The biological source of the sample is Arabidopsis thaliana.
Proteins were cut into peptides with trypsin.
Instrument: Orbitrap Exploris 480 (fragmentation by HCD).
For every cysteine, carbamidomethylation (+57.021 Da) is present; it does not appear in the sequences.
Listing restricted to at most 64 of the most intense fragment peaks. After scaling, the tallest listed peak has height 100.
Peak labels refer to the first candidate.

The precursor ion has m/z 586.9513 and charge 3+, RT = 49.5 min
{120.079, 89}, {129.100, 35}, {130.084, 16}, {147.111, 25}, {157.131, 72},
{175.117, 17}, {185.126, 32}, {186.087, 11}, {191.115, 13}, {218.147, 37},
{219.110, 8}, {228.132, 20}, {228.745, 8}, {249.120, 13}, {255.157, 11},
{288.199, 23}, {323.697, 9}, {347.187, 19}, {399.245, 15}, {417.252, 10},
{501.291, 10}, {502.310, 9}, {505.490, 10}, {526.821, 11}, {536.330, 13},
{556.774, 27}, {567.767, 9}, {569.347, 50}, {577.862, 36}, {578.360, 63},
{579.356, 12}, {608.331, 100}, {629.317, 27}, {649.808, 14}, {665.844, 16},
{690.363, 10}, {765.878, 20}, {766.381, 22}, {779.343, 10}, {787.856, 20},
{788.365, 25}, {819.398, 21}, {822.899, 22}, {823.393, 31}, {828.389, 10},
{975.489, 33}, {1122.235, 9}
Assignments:
mz,ion
147.111,y1
218.147,y2
347.187,y3
690.363,y6
819.398,y7
975.489,y9
556.774,y10++
649.808,y12++
787.856,y14++
185.126,b2
129.100,y1-H2O
130.084,y1-NH3
779.343,y14-NH3++
157.131,a2
191.115,AF-CO internal
219.110,AF internal
120.079,imm. F
788.365,y14++ iso1
Leading candidate: LAFEEGHGVETLEEAK
Estimated confidence: fairly confident
Alternatives: none in contention
Molecular formula: C77H119N19O28
Calculated monoisotopic mass: 1757.8472 Da
Precursor mass error: -8.6 ppm
Intensity explained: 45%
Residues whose order the peaks leave open: L1-A2, F3-E4, E5-G6, G8-V9, T11-E13